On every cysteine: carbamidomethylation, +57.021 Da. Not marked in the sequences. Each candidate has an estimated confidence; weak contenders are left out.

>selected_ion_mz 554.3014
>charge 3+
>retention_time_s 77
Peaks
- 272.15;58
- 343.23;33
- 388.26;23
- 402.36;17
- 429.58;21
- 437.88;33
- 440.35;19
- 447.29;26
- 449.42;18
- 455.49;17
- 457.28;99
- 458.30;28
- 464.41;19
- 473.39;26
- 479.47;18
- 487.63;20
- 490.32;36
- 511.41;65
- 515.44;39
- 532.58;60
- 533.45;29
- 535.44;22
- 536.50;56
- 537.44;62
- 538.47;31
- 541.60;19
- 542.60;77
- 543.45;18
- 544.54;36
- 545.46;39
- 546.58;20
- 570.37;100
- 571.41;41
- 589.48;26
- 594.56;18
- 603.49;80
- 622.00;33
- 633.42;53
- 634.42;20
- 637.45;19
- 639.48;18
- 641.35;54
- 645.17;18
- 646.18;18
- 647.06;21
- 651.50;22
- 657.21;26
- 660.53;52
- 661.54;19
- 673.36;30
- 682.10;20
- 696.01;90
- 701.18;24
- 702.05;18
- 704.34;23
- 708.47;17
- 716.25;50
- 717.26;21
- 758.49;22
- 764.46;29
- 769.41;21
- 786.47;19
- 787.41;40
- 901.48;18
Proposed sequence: EAFATLAVAADNVGALK [90%]
Modified residues: none
Formula: C74H121N19O24
Theoretical neutral mass: 1659.8832 Da
Error: -0.5 ppm
Explained intensity: 18%
Cleavages seen: 7 of 16
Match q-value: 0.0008
Precursor neutral mass: 1659.882 Da
Marked peaks:
mz,ion
388.26,y4
402.36,b8 2+
437.88,b9 2+
464.41,b10-H2O 2+
473.39,b10 2+
479.47,y10 2+
622.00,y13 2+
633.42,b6
634.42,b6 iso1
637.45,b13 2+
704.34,b7
716.25,y7
717.26,y7 iso1
787.41,y8

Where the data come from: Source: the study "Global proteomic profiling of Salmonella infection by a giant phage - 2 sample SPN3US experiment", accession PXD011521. Digest: trypsin. Spectra were acquired on LTQ Orbitrap Velos. Fragments were measured at unit resolution, so match them within 0.5 m/z.